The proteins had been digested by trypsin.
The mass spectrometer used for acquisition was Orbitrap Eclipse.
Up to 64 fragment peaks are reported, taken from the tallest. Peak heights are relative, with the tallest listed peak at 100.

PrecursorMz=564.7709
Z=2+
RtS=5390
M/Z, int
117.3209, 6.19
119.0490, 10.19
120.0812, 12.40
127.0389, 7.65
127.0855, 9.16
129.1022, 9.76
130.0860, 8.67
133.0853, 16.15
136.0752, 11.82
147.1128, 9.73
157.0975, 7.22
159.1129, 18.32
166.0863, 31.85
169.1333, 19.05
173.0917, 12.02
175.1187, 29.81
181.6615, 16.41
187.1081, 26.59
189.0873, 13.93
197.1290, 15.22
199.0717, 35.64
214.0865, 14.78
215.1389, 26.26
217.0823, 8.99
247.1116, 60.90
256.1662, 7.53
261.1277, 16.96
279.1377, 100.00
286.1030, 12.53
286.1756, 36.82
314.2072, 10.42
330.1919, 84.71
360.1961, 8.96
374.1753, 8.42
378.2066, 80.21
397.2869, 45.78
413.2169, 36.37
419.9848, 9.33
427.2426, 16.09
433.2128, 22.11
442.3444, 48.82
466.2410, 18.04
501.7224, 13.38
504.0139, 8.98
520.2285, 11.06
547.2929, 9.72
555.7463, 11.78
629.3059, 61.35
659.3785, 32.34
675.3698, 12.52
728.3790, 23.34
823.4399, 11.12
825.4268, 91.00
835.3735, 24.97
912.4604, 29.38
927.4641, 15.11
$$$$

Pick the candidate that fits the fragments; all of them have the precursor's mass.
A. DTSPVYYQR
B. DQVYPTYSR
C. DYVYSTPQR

A, which is DTSPVYYQR. How many b and y ions does each candidate match? 8 for A, 1 for B and 1 for C.

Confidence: high
Matched peaks: {"y1 +R": 175.1187, "y3 +YQ": 466.2410, "y4 +Y": 629.3059, "y5 +V": 728.3790, "y6 +P": 825.4268, "y6(2+)": 413.2169, "y7 +S": 912.4604, "b2 +DT": 217.0823, "b2-H2O": 199.0717, "b3-H2O": 286.1030, "a2": 189.0873, "imm Y": 136.0752}